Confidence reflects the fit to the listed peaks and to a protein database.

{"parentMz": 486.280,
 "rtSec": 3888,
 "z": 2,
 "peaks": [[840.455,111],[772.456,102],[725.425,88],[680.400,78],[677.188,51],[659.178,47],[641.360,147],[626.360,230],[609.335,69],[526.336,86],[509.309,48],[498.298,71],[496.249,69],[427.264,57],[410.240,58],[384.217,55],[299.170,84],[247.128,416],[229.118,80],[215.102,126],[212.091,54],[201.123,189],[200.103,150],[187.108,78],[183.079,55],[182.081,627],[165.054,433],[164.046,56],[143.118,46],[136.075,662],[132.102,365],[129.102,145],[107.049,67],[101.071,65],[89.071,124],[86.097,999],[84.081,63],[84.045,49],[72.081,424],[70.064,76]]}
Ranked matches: {"AQKGLQVDL": 0.99}
Modifications: none; Chemical formula: C42H74N12O14; Calculated mass: 970.5447 Da; Matched intensity: 54%; Protein match: DNA replication licensing factor MCM4 (MCM4, P33991); Residues: 121-129; Neutral mass: 970.545 Da; Order taken from the database: A1-Q2, K3-L5
Fragment matches: imm V at 72.08, imm Q-NH3 at 84.05, imm K-NH3 at 84.08, imm L/I at 86.10, imm Q at 101.07, y1+ at 132.10, b2-NH3+ at 183.08, int VD-CO at 187.11, b2+ at 200.10, int VD at 215.10, y2-H2O+ at 229.12, y2+ at 247.13, int GLQ at 299.17, int QKGL at 427.26, b5+ at 498.30, b6-NH3+ at 609.34, b6+ at 626.36, b7+ at 725.43, y7+ at 772.46, b8+ at 840.46

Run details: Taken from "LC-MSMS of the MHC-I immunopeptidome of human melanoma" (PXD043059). The sample was sourced from Homo sapiens. Sample details: extract: MHC class I immunoprecipitated peptides. No protease step here; the peptides were measured undigested. MS instrument: orbitrap.